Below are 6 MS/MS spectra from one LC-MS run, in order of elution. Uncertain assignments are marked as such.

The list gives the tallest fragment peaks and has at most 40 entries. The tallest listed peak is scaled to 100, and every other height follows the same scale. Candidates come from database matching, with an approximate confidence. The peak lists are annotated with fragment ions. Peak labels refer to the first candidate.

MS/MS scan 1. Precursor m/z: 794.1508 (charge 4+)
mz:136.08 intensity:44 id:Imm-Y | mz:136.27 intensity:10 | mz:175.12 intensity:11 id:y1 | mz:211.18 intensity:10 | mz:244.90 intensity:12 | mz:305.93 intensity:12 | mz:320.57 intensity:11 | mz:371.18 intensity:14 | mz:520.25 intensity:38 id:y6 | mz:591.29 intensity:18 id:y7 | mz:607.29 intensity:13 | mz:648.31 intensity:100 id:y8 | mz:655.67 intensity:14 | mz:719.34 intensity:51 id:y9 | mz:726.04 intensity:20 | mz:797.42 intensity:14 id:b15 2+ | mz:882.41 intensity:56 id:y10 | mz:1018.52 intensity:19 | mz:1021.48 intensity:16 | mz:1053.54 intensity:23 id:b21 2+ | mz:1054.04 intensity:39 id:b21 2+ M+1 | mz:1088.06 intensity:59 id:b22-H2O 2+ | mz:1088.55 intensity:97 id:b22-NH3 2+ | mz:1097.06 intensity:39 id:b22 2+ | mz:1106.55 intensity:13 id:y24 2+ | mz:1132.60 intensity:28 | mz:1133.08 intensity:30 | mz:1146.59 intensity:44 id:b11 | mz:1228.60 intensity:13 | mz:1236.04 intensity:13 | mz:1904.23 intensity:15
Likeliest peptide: YRSLGSVQAPSYGARPVSSAASVYAGAGGSGSR (prob. 90%)
Calculated mass: 3172.5650 Da
Precursor error: +2.9 ppm
Explained intensity: 72%
From protein: Keratin, type I cytoskeletal 18 (KRT18, P05783)
Location: 13-45
Peptide ends: one end was not made by the enzyme

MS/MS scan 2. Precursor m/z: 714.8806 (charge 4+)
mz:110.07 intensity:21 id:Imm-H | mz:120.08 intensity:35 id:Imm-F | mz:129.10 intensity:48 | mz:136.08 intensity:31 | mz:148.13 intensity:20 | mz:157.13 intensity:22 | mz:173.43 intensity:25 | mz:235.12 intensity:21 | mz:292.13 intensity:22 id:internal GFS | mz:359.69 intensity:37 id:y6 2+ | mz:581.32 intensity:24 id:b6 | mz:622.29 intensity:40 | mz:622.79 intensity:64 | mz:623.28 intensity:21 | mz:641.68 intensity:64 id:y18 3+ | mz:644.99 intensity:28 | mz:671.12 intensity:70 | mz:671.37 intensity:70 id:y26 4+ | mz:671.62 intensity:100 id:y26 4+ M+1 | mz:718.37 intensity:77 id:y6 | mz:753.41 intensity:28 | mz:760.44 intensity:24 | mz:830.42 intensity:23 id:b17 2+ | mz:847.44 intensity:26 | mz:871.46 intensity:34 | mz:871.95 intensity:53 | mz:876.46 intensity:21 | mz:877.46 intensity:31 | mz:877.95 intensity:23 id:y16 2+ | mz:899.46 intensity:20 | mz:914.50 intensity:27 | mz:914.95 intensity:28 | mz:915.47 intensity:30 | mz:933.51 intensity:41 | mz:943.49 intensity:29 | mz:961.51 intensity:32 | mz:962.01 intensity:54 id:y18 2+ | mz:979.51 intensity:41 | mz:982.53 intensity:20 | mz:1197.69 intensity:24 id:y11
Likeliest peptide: SSPPVLQGPAPAGFSQ[+0.9840]HPGLLVPHTHAR (prob. 25%); alternatively SSPPVLQ[+0.9840]GPAPAGFSQHPGLLVPHTHAR (prob. 15%); alternatively SSPPVLQGPAPAGFSQHPGLLVPHTHAR with an M+1 precursor (prob. 10%)

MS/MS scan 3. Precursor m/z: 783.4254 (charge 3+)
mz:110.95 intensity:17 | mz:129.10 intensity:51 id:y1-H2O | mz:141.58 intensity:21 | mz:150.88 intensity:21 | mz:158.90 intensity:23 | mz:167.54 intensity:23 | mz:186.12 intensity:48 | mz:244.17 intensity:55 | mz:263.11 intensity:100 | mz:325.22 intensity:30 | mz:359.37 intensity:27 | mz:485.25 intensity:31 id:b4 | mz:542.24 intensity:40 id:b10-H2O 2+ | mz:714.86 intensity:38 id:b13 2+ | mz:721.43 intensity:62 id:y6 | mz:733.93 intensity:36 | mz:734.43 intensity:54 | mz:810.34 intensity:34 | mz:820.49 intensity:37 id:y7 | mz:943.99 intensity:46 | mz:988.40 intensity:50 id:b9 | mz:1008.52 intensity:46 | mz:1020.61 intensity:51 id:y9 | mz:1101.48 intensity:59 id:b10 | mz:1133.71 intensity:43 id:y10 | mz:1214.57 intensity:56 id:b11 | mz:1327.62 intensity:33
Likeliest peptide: RAEQEGDDSLLITVVPVKSYK with an M+1 precursor (prob. 90%)
Calculated mass: 2346.2431 Da
Explained intensity: 46%
From protein: Isoform 2 of Nexilin (NEXN, Q0ZGT2-2)
Location: 146-166

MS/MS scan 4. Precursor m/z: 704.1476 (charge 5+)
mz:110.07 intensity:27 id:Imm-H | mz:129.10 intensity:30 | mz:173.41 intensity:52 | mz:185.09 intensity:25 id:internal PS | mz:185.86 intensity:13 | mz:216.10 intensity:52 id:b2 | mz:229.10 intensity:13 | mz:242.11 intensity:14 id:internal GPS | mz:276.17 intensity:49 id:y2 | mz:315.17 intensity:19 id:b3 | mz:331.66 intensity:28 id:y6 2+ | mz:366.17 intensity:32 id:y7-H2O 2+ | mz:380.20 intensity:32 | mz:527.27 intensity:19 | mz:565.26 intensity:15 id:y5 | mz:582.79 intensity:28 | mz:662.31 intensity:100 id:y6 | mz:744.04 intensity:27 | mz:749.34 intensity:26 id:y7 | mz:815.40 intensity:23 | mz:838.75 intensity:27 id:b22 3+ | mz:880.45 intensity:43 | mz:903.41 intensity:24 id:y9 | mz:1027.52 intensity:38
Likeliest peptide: SQVIEKFEALDIEKAEHMETNAVGPSPSSDTR with an M+1 precursor (prob. 90%)
Calculated mass: 3514.6886 Da
Explained intensity: 58%
From protein: Myosin phosphatase Rho-interacting protein (MPRIP, Q6WCQ1)
Location: 301-332

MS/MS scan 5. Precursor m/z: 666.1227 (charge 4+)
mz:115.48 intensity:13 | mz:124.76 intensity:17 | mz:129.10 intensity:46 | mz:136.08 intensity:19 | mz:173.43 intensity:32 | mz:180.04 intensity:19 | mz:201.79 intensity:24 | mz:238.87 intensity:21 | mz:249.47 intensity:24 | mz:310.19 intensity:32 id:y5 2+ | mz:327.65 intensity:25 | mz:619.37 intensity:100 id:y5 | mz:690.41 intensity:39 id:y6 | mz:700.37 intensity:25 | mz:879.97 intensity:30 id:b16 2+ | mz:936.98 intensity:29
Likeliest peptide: ELKELVKELSSSTQGELVAPLHPR with an M+1 precursor (prob. 60%)

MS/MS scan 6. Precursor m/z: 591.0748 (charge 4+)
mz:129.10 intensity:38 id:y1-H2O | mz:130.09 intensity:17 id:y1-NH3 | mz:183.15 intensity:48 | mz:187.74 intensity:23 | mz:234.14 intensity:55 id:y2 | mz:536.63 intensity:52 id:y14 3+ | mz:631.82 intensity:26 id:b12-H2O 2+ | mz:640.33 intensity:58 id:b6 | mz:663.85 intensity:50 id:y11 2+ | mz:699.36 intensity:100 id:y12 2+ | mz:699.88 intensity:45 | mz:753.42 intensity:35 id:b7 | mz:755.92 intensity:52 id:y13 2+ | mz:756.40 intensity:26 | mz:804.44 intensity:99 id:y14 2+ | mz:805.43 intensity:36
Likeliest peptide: DKLGPEIPLAMDRFPYVALSK with an M+1 precursor (prob. 90%)
Calculated mass: 2359.2610 Da
Explained intensity: 77%
From protein: Alkaline phosphatase, placental type (ALPP, P05187)
Location: 83-103

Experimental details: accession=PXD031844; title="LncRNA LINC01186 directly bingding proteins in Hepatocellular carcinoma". Sample source (organism): Homo sapiens. RNA pulldown from HepG2 lysate with biotinylated LINC01186 or EGFP RNA; SDS-PAGE, Coomassie staining, in-gel trypsin digestion, ZipTip C18 cleanup; LC-MS/MS on Orbitrap Fusion; Proteome Discoverer 2.1 search. The sample: strain: HepG2; material: cell lysate; extract: RNA pulldown, in-gel tryptic digest. Proteolysis was carried out with trypsin. How were the spectra acquired? On Orbitrap Fusion, using HCD.